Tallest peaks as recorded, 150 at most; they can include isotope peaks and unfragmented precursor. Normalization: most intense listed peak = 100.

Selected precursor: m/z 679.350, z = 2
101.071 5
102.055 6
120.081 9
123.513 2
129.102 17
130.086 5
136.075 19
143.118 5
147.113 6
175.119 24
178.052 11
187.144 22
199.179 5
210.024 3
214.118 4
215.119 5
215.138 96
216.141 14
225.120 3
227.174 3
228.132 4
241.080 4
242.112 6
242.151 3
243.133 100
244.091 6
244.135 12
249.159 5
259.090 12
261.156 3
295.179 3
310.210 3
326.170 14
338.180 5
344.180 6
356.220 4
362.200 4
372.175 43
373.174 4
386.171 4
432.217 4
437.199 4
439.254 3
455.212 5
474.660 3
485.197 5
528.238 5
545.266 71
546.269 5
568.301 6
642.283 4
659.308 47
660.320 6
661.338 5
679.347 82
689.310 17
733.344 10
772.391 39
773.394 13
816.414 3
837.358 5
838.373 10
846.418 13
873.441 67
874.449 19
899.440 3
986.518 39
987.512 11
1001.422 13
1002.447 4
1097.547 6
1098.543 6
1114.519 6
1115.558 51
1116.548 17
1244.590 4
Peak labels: 175.12 y1 +R, 545.27 y5, 659.31 y6 +N, 772.39 y7 +L, 873.44 y8 +T, 986.52 y9 +L, 1115.56 y10 +E, 243.13 b2 +IE, 372.18 b3 +E, 528.24 y5-NH3, 642.28 y6-NH3, 1097.55 y10-H2O, 225.12 b2-H2O, 568.30 b5-H2O, 215.14 a2, 344.18 a3, 679.35 p++, 228.13 int. LN, 241.08 int. EE-H2O, 242.11 int. PGS, 259.09 int. EE, 102.06 imm. E, 216.14 a2 isotope, 244.14 b2 isotope, 546.27 y5 isotope, 773.39 y7 isotope, 874.45 y8 isotope, 1098.54 y10-H2O isotope
Possible identities:
#1 IEELTLNPGSER, probability 99%
PTMs: none | Formula: C57H96N16O22 | Intensity explained: 70% | Bonds covered: 7 of 11 | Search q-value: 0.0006 | Measured neutral mass: 1356.685 Da

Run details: Species in the dataset: Dictyostelium discoideum and Salmonella enterica subsp. enterica serovar Typhimurium str. 14028S. Conditions of this sample: fraction: gel slice 1. enzyme=trypsin. The instrument was Q Exactive, and the fragmentation method was HCD.